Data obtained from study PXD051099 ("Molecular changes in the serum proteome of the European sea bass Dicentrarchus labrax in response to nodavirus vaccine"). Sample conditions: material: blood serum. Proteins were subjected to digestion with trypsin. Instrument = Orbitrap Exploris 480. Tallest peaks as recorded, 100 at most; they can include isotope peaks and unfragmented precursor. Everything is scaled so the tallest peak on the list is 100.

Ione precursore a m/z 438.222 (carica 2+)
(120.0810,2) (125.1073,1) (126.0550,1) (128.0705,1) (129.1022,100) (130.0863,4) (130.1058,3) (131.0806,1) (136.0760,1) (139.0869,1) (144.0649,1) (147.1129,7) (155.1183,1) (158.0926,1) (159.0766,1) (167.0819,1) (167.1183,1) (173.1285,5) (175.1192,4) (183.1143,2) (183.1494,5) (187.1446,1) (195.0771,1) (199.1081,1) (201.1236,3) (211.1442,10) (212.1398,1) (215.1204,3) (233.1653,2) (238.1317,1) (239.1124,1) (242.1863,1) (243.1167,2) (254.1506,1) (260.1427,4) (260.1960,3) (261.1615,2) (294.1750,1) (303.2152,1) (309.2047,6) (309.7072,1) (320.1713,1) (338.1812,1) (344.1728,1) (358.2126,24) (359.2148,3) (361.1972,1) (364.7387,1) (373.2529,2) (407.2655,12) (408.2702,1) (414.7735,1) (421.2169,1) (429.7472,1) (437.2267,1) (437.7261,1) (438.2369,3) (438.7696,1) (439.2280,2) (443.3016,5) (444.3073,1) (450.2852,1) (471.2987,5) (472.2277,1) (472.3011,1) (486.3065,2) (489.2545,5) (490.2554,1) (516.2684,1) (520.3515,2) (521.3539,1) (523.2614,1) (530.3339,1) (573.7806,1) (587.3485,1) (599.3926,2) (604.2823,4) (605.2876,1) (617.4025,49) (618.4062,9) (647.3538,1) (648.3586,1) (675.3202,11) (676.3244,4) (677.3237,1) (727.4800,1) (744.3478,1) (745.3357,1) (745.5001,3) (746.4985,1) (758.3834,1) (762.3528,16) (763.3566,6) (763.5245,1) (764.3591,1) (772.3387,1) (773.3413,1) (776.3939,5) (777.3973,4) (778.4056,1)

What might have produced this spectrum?
* LSADQWR (prob. 0.90)
* ISADQWR (prob. 0.05)
I/L variants: identical fragment masses.

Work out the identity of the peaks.
y1-NH3 158.0926, a2 173.1285, y1 175.1192, b2-H2O 183.1143, b2 201.1236, b3-H2O 254.1506, y2-NH3 344.1728, y2 361.1972, y3-NH3 472.2277, y3 489.2545, y3 M+1 490.2554, y4 604.2823, y4 M+1 605.2876, y5 675.3202, y5 M+1 676.3244, y5 M+2 677.3237, y6-H2O 744.3478, y6 762.3528, y6 M+1 763.3566, y6 M+2 764.3591
Likely interfering peptide: MKPIFIK/2 at m/z 438.77, with y1 147.1129, b2 260.1427, y2 260.1960, y3 407.2655, y4 520.3515, y5 617.4025, y6 745.5001